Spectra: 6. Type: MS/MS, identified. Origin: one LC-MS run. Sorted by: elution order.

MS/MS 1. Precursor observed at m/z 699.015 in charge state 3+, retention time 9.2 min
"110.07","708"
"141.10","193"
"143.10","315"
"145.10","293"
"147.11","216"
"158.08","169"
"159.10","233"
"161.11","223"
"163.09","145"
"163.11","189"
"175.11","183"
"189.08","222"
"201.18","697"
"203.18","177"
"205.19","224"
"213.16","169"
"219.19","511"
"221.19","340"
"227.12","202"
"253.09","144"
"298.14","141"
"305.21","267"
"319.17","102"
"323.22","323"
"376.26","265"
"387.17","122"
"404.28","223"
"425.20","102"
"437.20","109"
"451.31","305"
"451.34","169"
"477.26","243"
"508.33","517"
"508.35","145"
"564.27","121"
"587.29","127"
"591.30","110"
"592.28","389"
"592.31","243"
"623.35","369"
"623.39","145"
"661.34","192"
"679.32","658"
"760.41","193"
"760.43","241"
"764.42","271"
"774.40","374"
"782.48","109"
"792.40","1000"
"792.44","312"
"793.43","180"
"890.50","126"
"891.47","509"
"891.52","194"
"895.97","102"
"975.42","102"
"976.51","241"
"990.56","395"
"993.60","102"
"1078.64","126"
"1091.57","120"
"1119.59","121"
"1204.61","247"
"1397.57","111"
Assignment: [+304.2054]-GDDSLVVESEHDGK[+304.2054]
Probability: 99%
Assigned peaks: 451.31: y(1), 760.43: y(4), 976.51: y(6), 1204.61: y(8), 477.26: b(2), 592.28: b(3), 679.32: b(4), 792.40: b(5), 891.47: b(6), 990.56: b(7), 1119.59: b(8), 774.40: b(5)-H2O, 110.07: imm(H), 305.21: tag ion

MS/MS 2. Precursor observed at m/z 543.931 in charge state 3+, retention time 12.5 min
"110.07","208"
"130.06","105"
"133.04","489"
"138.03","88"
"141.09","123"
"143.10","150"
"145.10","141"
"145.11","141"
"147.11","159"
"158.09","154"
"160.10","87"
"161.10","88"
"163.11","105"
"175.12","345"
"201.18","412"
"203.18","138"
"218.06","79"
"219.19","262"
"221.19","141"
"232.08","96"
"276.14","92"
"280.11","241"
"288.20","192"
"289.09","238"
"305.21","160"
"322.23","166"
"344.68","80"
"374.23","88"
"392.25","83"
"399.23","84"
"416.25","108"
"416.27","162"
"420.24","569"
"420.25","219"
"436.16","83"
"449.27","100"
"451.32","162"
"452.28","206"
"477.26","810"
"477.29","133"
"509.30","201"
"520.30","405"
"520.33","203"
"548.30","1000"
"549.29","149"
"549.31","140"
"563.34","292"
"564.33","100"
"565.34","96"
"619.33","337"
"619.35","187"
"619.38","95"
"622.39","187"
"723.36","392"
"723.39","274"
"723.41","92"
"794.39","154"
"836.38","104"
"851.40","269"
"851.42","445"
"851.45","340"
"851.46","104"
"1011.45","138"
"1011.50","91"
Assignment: [+304.2054]-DGAAC[+57.0215]GAC[+57.0215]FQIR
Probability: 99%
Assigned peaks: 175.12: y(1), 288.20: y(2), 416.25: y(3), 563.34: y(4), 723.36: y(5), 794.39: y(6), 851.42: y(7), 1011.45: y(8), 420.24: b(1), 477.26: b(2), 548.30: b(3), 619.33: b(4), 836.38: b(6), 158.09: y(1)-NH3, 399.23: y(3)-NH3, 392.25: a(1), 449.27: a(2), 520.30: a(3), 218.06: internal C[+57.0215]G, 232.08: internal AC[+57.0215], 276.14: internal FQ, 289.09: internal AC[+57.0215]G, 305.21: tag ion

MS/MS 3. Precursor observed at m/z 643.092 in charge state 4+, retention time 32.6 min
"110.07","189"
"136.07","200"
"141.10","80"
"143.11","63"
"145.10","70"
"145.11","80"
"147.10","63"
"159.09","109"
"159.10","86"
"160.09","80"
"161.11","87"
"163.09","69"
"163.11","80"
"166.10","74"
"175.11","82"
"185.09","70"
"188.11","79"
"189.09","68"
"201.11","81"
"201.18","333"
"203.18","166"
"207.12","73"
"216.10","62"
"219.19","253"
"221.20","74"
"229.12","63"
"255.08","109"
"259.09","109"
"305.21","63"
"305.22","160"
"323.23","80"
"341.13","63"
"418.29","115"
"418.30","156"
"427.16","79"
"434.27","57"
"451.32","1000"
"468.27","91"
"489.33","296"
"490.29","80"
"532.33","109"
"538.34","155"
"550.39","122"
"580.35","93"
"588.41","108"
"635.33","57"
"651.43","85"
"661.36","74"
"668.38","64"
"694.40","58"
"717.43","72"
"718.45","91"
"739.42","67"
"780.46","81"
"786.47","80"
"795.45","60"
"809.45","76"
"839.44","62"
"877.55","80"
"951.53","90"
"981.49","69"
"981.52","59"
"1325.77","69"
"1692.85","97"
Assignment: [+304.2054]-LAVESFLSDSHSDPETVK[+304.2054]
Probability: 99%
Assigned peaks: 451.32: y(1), 550.39: y(2), 651.43: y(3), 418.30: b(1), 489.33: b(2), 588.41: b(3), 717.43: b(4), 951.53: b(6), 1692.85: b(13), 786.47: b(5)-H2O

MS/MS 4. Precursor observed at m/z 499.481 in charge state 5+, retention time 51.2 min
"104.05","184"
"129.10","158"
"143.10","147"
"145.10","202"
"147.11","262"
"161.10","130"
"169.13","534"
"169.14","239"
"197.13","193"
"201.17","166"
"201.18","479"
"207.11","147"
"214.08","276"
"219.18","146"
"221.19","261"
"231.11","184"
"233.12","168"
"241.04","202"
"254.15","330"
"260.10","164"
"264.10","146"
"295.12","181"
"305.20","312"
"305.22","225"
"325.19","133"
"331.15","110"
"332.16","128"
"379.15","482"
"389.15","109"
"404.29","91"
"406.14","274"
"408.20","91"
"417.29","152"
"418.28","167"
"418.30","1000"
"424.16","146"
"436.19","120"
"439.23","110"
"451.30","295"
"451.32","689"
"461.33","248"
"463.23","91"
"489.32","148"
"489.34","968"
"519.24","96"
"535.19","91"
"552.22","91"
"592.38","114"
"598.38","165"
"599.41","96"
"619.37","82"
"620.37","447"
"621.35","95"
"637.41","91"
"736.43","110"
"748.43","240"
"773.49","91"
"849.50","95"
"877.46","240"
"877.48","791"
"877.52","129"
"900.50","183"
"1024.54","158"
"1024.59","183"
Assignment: [+304.2054]-LAMQEFM[+15.9949]ILPVGASSFK[+304.2054]
Probability: 99%
Assigned peaks: 451.32: y(1), 598.38: y(2), 900.50: y(6), 418.30: b(1), 489.34: b(2), 620.37: b(3), 748.43: b(4), 877.48: b(5), 1024.54: b(6), 461.33: a(2), 592.38: a(3), 254.15: internal PVG, 325.19: internal PVGA, 408.20: internal FM[+15.9949]I, 552.22: internal QEFM[+15.9949]

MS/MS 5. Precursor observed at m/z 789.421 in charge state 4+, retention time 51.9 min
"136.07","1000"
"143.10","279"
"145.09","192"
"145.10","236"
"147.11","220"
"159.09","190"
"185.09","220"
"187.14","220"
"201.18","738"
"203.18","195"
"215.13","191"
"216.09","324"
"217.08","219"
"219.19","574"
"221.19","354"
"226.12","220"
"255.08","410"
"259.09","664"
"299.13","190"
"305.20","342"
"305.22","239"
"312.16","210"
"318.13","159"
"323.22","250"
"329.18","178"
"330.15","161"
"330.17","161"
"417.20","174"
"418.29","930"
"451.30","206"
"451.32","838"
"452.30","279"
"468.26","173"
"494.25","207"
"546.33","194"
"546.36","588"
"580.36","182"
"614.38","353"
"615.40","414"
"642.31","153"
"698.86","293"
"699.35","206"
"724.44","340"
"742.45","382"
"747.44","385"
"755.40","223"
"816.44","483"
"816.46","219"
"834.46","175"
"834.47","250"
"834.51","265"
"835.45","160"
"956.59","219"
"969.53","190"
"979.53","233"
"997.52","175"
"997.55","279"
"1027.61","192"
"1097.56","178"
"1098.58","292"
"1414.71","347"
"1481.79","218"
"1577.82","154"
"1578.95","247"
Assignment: [+304.2054]-LQSNSYTTNTLLDTVTAATIQYK[+304.2054]
Probability: 99%
Assigned peaks: 451.32: y(1), 614.38: y(2), 742.45: y(3), 1027.61: y(6), 418.29: b(1), 546.36: b(2), 747.44: b(4), 834.46: b(5), 997.52: b(6), 1098.58: b(7), 1414.71: b(10), 724.44: y(3)-H2O, 969.53: y(15)-H2O++, 816.46: b(5)-H2O, 979.53: b(6)-H2O, 417.20: internal DTVT

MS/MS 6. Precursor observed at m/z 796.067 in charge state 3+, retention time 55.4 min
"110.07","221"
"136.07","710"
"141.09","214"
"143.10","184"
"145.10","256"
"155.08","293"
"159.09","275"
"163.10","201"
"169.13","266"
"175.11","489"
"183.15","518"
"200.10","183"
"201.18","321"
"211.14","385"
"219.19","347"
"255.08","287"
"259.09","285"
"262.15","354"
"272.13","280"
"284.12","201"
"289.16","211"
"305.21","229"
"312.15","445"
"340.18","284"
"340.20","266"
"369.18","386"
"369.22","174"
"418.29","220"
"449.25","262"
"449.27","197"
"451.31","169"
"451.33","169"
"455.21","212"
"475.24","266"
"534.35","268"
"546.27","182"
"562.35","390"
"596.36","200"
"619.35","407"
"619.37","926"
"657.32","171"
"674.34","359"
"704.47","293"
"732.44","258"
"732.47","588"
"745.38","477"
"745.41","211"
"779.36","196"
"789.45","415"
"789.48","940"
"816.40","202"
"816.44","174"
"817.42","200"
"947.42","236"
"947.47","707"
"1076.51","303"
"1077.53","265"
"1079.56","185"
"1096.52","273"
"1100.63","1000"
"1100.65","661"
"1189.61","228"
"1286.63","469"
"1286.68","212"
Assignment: [+304.2054]-SGLGLGPVDPLEMAAQAWNR
Probability: 99%
Assigned peaks: 289.16: y(2), 475.24: y(3), 546.27: y(4), 674.34: y(5), 745.38: y(6), 816.40: y(7), 947.47: y(8), 1076.51: y(9), 1286.63: y(11), 449.27: b(2), 562.35: b(3), 619.37: b(4), 732.44: b(5), 789.48: b(6), 1100.63: b(9), 657.32: y(5)-NH3, 534.35: a(3), 369.18: internal GPVD, 455.21: internal DPLE, 159.09: imm(W)

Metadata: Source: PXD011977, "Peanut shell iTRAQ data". Species: Arachis hypogaea. Conditions of this sample: run type: fraction series; material: shell; extract: high-pH reversed-phase peptide fraction; itraq channels: mixed treatment conditions. Cleavage enzyme: trypsin. The spectra were recorded on TripleTOF 5600.